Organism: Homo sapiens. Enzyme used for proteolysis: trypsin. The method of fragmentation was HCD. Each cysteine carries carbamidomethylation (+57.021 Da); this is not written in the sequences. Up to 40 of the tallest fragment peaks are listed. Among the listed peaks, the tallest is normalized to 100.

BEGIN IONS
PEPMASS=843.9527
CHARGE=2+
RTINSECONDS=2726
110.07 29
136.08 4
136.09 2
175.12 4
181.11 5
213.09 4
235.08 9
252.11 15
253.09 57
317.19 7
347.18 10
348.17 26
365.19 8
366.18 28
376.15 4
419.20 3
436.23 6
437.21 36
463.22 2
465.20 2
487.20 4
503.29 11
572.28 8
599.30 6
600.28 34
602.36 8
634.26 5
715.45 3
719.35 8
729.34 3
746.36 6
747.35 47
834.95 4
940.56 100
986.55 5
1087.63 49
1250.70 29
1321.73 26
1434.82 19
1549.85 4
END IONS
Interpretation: HN(+0.98)IAYFPQIVSVAAR
Conf.: 99%
Mods: deamidation on N2
Calculated mass: 1685.8889 Da
Mass error: +1.1 ppm
From protein: Isochorismatase domain-containing protein 2 (ISOC2, Q96AB3)
Residues: 29-43
Organism: Homo sapiens
Precursor neutral mass: 1685.891 Da
Order not shown by the fragments: P7-Q8, S11-V12
Fragment assignments:
940.56 → y9
253.09 → b2
1087.63 → y10
747.35 → b6
437.21 → b4
600.28 → b5
110.07 → immonium H
1250.70 → y11
366.18 → b3
348.17 → b3-H2O
1321.73 → y12
1434.82 → y13
503.29 → y5
235.08 → b2-H2O
572.28 → a5
602.36 → y6
719.35 → a6
317.19 → y3
136.08 → immonium Y
1549.85 → y14
834.95 → p-H2O++
175.12 → y1
715.45 → y7
419.20 → b4-H2O
729.34 → b6-H2O